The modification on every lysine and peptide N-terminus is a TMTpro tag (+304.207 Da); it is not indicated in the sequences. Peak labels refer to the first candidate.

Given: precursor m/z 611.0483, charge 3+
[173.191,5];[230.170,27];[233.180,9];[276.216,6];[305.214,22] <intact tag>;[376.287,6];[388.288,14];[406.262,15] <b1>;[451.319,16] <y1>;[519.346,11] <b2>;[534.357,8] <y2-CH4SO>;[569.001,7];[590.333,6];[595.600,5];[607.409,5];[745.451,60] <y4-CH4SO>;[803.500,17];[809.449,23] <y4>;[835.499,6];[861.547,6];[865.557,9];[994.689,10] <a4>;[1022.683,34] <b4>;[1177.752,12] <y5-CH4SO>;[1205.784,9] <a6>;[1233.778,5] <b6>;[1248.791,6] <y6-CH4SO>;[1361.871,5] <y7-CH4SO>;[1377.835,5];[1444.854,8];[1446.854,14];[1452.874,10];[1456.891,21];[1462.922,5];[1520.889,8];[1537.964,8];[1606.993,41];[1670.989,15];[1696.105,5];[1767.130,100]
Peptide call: TLAKPNM(ox)K
ID confidence: 0.99
Modifications: oxidation on M7; Calculated mass: 1830.1219 Da; Matched intensity: 39%; Backbone bonds with an ion: 5 of 7; Protein match: Trifunctional enzyme subunit beta, mitochondrial (Hadhb, Q99JY0); Residues: 46-53; Taxon: Mus musculus; Order not shown by the fragments: A3-K4, P5-N6

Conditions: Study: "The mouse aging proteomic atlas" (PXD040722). This sample is of Mus musculus origin. Experimental condition: strain: C57BL/6J; genotype: wild type; mixed in run: ages 6, 15, 24 and 30 months. The proteins had been digested by trypsin. Recorded on Orbitrap Fusion Lumos.